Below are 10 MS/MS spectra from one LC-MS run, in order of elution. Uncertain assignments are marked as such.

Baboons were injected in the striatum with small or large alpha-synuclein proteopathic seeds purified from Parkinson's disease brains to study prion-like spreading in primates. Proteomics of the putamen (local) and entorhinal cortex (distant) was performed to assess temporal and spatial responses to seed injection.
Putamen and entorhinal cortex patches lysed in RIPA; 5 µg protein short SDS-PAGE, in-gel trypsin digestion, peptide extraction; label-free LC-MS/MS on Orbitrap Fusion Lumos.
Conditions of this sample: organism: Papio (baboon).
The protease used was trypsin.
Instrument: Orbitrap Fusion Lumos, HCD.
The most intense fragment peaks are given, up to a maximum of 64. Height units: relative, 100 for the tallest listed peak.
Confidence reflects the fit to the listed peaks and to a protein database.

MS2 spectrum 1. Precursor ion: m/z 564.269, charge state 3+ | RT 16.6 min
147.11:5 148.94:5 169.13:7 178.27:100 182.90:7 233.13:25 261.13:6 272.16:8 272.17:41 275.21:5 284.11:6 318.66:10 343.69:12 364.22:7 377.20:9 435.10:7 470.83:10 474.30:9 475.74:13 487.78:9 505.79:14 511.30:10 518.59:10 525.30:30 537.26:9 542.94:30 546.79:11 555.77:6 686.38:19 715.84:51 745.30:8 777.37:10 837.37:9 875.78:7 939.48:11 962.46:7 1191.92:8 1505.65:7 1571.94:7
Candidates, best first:
- M(ox)LGGEEEKDPDAQKK (90%)
Monoisotopic mass: 1689.7880 Da; Bond coverage: 5 of 14; From protein: Complexin-2 (CPLX2, A0A2I3LG01); Position in protein: 19-33; Observed mass: 1689.785 Da; Order not shown by the fragments: M1-L2, G3-D9, P10-D11, A12-Q13
Peak identities: 147.11 is y1, 233.13 is a2, 261.13 is b2, 275.21 is y2, 343.69 is y6^2+, 474.30 is y4, 542.94 is p-CH4SO^3+, 686.38 is y6, 715.84 is y13^2+

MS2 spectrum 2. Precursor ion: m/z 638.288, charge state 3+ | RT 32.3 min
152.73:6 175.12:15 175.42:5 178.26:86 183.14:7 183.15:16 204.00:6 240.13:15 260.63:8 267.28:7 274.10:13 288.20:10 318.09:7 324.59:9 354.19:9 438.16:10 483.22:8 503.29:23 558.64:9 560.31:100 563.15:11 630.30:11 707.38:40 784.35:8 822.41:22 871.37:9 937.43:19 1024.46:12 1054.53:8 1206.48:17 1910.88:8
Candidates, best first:
- EKQDTAESSDDFGSQLR (99%)
Monoisotopic mass: 1911.8446 Da; Bond coverage: 8 of 16; From protein: Protein bassoon (A0A096NDF4); Position in protein: 146-162; Observed mass: 1911.842 Da; Order not shown by the fragments: E1-S8, S14-Q15
Peak identities: 175.12 is y1, 240.13 is b2-H2O, 288.20 is y2, 318.09 is int SDD, 354.19 is y6^2+, 483.22 is b4-H2O, 503.29 is y4, 560.31 is y5, 707.38 is y6, 784.35 is b7-H2O, 822.41 is y7, 871.37 is b8-H2O, 937.43 is y8, 1024.46 is y9, 1206.48 is b11

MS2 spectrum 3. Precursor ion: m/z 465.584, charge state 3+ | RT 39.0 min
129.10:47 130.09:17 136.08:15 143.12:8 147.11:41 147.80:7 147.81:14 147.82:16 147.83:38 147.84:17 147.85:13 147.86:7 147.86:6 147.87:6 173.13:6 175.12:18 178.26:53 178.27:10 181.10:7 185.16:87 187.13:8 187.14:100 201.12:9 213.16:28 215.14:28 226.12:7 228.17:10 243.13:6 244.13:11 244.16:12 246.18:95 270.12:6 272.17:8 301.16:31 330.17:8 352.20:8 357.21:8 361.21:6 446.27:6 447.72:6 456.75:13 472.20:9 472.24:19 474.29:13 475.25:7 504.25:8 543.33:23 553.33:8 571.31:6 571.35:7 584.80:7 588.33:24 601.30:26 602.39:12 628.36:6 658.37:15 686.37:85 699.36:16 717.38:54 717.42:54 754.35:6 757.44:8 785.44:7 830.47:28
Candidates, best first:
- ASHSELQVPTLGR (85%)
Monoisotopic mass: 1393.7314 Da; Bond coverage: 3 of 12; From protein: Protein VAC14 homolog (VAC14, A0A2I3MIB6); Position in protein: 490-502; Observed mass: 1393.730 Da; Order not shown by the fragments: A1-V8, T10-G12
Peak identities: 175.12 is y1, 272.17 is y5^2+, 446.27 is y4, 475.25 is b9^2+, 543.33 is y5

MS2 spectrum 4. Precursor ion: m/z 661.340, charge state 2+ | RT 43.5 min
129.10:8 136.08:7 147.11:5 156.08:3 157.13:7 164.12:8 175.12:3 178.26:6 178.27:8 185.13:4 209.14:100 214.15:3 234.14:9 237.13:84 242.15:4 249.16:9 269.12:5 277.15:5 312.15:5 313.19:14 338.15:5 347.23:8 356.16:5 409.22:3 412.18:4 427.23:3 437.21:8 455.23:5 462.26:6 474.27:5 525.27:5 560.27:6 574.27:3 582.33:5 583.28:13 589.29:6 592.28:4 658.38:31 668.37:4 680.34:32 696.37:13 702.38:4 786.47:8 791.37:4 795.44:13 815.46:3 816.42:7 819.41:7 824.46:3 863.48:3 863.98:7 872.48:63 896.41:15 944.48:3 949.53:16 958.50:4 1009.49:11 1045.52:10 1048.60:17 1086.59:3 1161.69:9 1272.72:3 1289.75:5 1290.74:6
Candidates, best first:
- ALQLSEPGQEIH (98%)
Monoisotopic mass: 1320.6674 Da; Bond coverage: 6 of 11; From protein: Transmembrane protein 126A (TMEM126A, A0A096N341); Position in protein: 184-195; Observed mass: 1320.665 Da; Order not shown by the fragments: A1-L2, S5-E6, G8-I11
Peak identities: 156.08 is y1, 157.13 is a2, 185.13 is b2, 313.19 is b3, 560.27 is y10-H2O^2+, 583.28 is y5, 680.34 is y6, 791.37 is y7-H2O, 896.41 is y8, 1009.49 is y9
Likely also present: HVPGGGSVQIVYKPVDLSK, 3+, precursor 660.70. Ions: 147.11 is y1, 234.14 is y2, 237.13 is b2, 347.23 is y3, 462.26 is y4, 592.28 is b7, 658.38 is y6, 786.47 is y7, 819.41 is b9, 949.53 is y8, 1048.60 is y9, 1161.69 is y10, 1289.75 is y11

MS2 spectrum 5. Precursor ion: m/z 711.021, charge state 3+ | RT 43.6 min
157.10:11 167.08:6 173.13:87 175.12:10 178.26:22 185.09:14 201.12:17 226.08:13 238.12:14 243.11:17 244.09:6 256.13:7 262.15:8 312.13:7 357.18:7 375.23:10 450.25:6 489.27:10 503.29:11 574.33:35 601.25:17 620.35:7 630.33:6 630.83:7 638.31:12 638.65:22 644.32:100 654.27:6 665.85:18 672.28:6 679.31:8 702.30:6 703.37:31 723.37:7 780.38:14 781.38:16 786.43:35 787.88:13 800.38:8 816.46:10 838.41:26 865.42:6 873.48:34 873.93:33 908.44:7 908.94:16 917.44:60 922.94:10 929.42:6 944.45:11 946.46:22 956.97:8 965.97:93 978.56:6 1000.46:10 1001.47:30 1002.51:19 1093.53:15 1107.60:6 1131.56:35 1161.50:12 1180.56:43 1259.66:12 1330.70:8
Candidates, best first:
- SLPSATEDAKEEGLEAQISR (99%)
Monoisotopic mass: 2130.0441 Da; Bond coverage: 18 of 19; From protein: N-terminal EF-hand calcium-binding protein 2 (NECAB2, A0A2I3LJM5); Position in protein: 235-254; Observed mass: 2130.041 Da; Order not shown by the fragments: S1-L2
Peak identities: 157.10 is int PS-CO, 167.08 is int PS-H2O, 173.13 is a2, 175.12 is y1, 185.09 is int PS, 201.12 is b2, 238.12 is int PSA-H2O, 256.13 is int PSA, 262.15 is y2, 357.18 is int PSAT, 375.23 is y3, 503.29 is y4, 574.33 is y5, 601.25 is int PSATED, 630.33 is y11^2+, 630.83 is y11^2+ 13C, 644.32 is y18^3+, 665.85 is y12^2+, 703.37 is y6, 723.37 is y13^2+, 787.88 is y14^2+, 816.46 is y7, 838.41 is y15^2+, 873.48 is y8, 873.93 is y16^2+, 908.44 is y17-H2O^2+, 917.44 is y17^2+, 956.97 is y18-H2O^2+, 965.97 is y18^2+, 1002.51 is y9, 1131.56 is y10, 1259.66 is y11, 1330.70 is y12
Likely also present: TGTC(cam)GYC(cam)GLQFR, 2+, precursor 710.31. Ions: 450.25 is y3, 620.35 is y5, 780.38 is y6, 1000.46 is y8

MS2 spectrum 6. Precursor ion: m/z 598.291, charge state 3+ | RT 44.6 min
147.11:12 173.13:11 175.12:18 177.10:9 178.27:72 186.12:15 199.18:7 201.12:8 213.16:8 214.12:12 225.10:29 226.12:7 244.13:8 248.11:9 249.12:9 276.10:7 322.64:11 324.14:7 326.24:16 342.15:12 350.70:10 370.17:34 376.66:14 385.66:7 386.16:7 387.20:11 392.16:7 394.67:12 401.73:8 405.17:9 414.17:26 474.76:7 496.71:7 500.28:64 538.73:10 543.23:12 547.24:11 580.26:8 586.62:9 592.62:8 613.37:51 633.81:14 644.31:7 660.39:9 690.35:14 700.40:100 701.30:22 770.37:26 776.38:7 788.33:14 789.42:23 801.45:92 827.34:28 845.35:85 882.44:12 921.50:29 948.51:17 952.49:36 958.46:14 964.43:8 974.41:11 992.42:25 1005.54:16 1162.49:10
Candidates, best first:
- MAC(cam)PLQSGFPARTNSR (65%)
Observed mass: 1791.851 Da
Peak identities: 175.12 is y1, 474.76 is y8^2+, 592.62 is p-NH3^3+, 701.30 is b6, 788.33 is b7, 801.45 is y7, 827.34 is b8-H2O, 845.35 is b8, 948.51 is y8, 974.41 is b9-H2O, 992.42 is b9, 1005.54 is y9

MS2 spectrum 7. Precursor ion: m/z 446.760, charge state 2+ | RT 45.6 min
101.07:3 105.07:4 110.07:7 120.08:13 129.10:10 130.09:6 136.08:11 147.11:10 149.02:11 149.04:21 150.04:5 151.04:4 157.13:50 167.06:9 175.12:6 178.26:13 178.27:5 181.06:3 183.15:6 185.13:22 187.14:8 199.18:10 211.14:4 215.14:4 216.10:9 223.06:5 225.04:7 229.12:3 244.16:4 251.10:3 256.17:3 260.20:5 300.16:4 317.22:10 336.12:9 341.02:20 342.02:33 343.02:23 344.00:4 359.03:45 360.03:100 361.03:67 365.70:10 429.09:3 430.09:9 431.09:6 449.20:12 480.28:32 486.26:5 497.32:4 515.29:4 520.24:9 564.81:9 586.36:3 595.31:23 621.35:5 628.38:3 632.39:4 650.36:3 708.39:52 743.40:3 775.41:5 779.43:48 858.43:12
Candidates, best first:
- LAIDYGIK (65%)
- LALDYGIK (30%)
The I/L forms fit the peaks equally well.
Observed mass: 891.505 Da
Peak identities (top candidate): 129.10 is y1-H2O, 130.09 is y1-NH3, 136.08 is imm(Y), 147.11 is y1, 157.13 is a2, 185.13 is b2, 260.20 is y2, 300.16 is int AID, 317.22 is y3, 336.12 is int DYG, 449.20 is int IDYG, 480.28 is y4, 595.31 is y5, 708.39 is y6, 779.43 is y7

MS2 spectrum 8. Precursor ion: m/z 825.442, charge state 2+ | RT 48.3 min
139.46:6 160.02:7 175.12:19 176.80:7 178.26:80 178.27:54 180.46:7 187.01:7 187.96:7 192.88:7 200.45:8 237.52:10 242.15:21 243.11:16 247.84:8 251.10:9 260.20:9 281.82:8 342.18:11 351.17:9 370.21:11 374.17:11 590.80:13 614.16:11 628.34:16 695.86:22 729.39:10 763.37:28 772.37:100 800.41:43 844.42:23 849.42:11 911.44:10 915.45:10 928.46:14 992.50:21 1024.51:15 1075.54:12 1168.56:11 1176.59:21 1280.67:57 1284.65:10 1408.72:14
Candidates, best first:
- LQQPAALQPLASC(cam)PR (90%)
Monoisotopic mass: 1648.8719 Da; Bond coverage: 5 of 14; From protein: Geranylgeranyl transferase type-2 subunit alpha (RABGGTA, A0A096NXB1); Position in protein: 520-534; Observed mass: 1648.869 Da; Order not shown by the fragments: L1-Q2, P4-L7, P9-P14
Peak identities: 175.12 is y1, 242.15 is b2, 370.21 is b3, 695.86 is y13-H2O^2+, 800.41 is y7, 911.44 is y8-NH3, 928.46 is y8, 1024.51 is y9-NH3, 1280.67 is y12, 1408.72 is y13

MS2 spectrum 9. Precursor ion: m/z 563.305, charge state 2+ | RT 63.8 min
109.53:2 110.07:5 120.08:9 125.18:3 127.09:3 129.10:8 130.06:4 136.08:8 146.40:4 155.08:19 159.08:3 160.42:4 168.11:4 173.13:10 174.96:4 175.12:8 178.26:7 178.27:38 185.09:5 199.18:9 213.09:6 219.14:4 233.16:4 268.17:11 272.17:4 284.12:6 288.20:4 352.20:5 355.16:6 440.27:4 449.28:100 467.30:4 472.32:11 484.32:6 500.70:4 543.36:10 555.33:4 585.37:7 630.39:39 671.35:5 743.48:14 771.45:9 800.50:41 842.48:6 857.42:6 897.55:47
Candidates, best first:
- DPAAWTPLRV (90%)
Monoisotopic mass: 1124.5978 Da; Bond coverage: 5 of 9; From protein: Hyaluronan and proteoglycan link protein 4 (HAPLN4, A0A0A0MVD5); Position in protein: 393-402; Observed mass: 1124.595 Da; Order not shown by the fragments: D1-P2, P7-V10
Peak identities: 185.09 is a2, 213.09 is b2, 284.12 is b3, 355.16 is b4, 467.30 is y4-NH3, 484.32 is y4, 585.37 is y5, 771.45 is y6, 842.48 is y7

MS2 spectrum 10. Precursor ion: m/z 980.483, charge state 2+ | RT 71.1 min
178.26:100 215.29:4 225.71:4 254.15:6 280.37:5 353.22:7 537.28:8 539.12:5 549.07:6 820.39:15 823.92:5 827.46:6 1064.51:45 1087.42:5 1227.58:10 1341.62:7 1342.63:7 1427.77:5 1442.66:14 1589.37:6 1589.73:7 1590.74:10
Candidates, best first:
- AVTVFTNYPFPGETFNR (90%)
Monoisotopic mass: 1958.9527 Da; Bond coverage: 7 of 16; From protein: Glycogen debranching enzyme (AGL, A0A2I3M4U8); Position in protein: 43-59; Observed mass: 1958.951 Da; Order not shown by the fragments: A1-V4, P9-F10, P11-E13, T14-R17
Peak identities: 254.15 is b3-H2O, 353.22 is b4-H2O, 537.28 is y4, 820.39 is y7, 1064.51 is y9, 1227.58 is y10, 1341.62 is y11, 1342.63 is y11 13C, 1442.66 is y12, 1589.73 is y13, 1590.74 is y13 13C